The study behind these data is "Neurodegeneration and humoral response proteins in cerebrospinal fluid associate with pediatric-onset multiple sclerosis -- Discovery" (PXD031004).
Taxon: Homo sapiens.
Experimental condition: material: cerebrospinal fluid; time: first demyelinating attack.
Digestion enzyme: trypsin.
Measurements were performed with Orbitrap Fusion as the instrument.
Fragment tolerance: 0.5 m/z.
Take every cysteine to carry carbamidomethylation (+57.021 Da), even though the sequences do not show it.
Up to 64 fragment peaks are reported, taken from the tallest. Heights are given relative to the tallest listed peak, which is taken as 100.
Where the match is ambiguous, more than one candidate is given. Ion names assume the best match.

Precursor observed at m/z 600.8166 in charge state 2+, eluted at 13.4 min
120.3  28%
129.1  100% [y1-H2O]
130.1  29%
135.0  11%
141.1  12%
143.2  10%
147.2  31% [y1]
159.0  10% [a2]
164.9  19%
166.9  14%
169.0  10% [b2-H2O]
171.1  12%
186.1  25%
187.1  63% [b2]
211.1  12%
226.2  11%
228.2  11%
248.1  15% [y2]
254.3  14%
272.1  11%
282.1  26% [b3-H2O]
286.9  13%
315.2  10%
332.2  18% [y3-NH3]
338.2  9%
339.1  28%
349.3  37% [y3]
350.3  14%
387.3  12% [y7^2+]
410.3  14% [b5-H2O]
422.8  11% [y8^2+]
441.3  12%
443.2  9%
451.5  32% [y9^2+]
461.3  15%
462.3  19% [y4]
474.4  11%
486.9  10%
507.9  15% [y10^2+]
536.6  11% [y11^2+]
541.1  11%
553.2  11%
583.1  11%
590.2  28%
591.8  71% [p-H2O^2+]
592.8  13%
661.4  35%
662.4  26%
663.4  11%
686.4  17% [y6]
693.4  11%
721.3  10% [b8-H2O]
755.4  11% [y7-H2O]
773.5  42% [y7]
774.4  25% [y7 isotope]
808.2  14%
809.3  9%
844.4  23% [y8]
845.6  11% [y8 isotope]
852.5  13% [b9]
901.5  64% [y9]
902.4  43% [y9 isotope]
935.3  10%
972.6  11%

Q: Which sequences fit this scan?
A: EGLGASSHITTK
Confidence: very strong, 99%

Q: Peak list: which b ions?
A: b2 and b9.